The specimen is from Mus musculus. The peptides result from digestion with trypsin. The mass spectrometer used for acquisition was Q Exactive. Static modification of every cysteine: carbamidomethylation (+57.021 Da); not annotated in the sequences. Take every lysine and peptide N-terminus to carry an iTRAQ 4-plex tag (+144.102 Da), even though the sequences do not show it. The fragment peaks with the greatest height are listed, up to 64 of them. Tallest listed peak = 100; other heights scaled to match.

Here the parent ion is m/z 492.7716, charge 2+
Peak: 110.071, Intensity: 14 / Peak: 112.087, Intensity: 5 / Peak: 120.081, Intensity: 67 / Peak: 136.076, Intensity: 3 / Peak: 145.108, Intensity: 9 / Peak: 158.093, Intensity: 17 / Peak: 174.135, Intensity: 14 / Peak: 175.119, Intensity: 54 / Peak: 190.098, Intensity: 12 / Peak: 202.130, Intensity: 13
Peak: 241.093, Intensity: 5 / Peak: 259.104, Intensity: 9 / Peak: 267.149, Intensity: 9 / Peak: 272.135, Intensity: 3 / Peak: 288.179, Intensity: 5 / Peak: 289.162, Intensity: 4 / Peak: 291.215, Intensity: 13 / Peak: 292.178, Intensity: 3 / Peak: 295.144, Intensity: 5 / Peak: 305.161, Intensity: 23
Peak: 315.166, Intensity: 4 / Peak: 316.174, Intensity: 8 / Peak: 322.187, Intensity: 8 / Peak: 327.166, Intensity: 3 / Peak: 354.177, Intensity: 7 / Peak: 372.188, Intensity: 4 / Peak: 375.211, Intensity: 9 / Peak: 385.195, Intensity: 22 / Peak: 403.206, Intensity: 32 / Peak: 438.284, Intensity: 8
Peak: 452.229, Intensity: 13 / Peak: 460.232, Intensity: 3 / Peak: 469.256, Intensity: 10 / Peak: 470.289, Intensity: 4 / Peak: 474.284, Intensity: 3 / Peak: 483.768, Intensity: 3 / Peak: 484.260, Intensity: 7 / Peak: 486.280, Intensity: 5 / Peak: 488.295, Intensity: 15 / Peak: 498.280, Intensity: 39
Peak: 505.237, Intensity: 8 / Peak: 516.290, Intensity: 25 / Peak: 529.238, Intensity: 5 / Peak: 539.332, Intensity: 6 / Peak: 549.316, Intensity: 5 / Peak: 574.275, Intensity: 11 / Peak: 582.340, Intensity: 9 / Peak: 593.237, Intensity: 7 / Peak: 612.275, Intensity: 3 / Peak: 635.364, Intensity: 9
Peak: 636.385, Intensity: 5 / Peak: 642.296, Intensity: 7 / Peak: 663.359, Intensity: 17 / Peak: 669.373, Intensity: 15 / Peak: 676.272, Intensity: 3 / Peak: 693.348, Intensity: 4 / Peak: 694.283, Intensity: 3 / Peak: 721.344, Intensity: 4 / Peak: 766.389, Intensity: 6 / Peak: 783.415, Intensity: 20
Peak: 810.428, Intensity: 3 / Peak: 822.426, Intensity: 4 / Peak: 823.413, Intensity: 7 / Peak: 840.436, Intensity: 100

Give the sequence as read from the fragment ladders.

Precursor neutral mass is 983.529 Da (m/z 492.7716, charge state 2+).

y series from the C-terminal end, starting value H2O + H+ (19.018):
y1 175.119: +156.101 = R
y2 322.187: +147.068 = F
y3 469.256: +147.069 = F
y4 582.340: +113.084 = L/I
y5 669.373: +87.033 = S
y6 783.415: +114.042 = N
Last y -> MH+ (whole peptide): 201.12 = G with the terminal +144.10

Beginning at a proton (1.007), read the b ions from the N-terminus:
b1 202.130: +201.123 = G with the terminal +144.10
b2 316.174: +114.044 = N
b3 403.206: +87.032 = S
b4 516.290: +113.084 = L/I
b5 663.359: +147.069 = F
b6 810.428: +147.069 = F
Last b ion to MH+ minus water: 156.10 = R

matched_peptide = GNSLFFR; calculated_mass = 983.531 Da. Note that the steps do not separate L from I.

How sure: almost certain
Ions assigned: 175.119 [y1] | 322.187 [y2] | 469.256 [y3] | 582.340 [y4] | 669.373 [y5] | 783.415 [y6] | 202.130 [b1] | 316.174 [b2] | 403.206 [b3] | 516.290 [b4] | 663.359 [b5] | 810.428 [b6] | 158.093 [y1-NH3] | 305.161 [y2-NH3] | 452.229 [y3-NH3] | 766.389 [y6-NH3] | 385.195 [b3-H2O] | 498.280 [b4-H2O] | 174.135 [a1] | 288.179 [a2] | 375.211 [a3] | 488.295 [a4] | 635.364 [a5] | 483.768 [parent-H2O^2] | 484.260 [parent-NH3^2] | 267.149 [int FF-CO] | 295.144 [int FF] | 315.166 [int NSL] | 112.087 [immonium R-NH3] | 120.081 [immonium F] | 145.108 [tag ion]